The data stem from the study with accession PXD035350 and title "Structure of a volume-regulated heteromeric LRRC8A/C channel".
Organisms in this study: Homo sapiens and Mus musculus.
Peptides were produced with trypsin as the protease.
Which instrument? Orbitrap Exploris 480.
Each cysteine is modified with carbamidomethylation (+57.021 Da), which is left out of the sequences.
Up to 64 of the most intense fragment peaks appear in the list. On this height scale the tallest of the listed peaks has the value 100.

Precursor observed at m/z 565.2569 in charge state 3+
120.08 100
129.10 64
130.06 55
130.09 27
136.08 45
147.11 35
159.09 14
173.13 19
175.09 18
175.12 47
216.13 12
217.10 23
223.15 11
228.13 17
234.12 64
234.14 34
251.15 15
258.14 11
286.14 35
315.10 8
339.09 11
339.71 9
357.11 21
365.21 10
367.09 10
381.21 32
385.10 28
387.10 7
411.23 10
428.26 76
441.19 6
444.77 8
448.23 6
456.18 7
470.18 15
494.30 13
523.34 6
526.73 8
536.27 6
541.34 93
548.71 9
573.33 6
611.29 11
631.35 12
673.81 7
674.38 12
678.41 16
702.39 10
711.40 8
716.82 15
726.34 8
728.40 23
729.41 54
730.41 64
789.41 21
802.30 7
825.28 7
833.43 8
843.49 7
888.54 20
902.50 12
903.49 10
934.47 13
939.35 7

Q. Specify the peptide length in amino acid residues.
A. Residues: 14.

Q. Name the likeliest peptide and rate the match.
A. NFSCNHTMAHLFSK
Posterior probability: 99%

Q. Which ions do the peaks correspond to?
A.
120.08: F immonium
129.10: y1-H2O
130.09: y1-NH3
147.11: y1
216.13: y2-H2O
234.12: a2
234.14: y2
381.21: y3
441.19: int(HTMA)
494.30: y4
536.27: y9++
631.35: y5
702.39: y6
716.82: y12++
833.43: y7
934.47: y8

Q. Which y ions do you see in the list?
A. y1, y2, y3, y4, y5, y6, y7, y8, y9 and y12.

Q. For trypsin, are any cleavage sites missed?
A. Zero missed sites.